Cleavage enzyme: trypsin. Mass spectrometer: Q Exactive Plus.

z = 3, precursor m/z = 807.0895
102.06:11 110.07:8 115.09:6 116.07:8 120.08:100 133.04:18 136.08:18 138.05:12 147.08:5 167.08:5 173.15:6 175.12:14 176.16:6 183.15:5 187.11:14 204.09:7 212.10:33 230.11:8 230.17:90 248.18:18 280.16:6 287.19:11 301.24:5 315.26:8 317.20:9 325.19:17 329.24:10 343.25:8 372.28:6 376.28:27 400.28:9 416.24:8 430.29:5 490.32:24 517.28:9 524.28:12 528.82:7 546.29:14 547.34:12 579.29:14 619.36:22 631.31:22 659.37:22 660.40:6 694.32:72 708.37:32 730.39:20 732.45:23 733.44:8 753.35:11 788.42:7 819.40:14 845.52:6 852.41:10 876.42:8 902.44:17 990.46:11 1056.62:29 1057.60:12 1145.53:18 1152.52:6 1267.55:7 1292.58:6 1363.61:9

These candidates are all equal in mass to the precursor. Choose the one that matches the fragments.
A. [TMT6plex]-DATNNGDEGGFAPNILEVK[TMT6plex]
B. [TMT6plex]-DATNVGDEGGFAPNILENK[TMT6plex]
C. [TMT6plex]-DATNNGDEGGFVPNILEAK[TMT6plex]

Answer: B
Tally of matched b and y ions: 4 for A, 15 for B and 4 for C.

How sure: 99%
Labelled peaks:
imm(E)	102.06
imm(F)	120.08
tag ion	230.17
a1	317.20
internal PNI	325.19
y1	376.28
b2	416.24
y2	490.32
b3	517.28
y7(2+)	528.82
y3	619.36
b4	631.31
b5	730.39
y4	732.45
y5	845.52
b7	902.44
y7	1056.62
b10	1145.53
b11	1292.58
b12	1363.61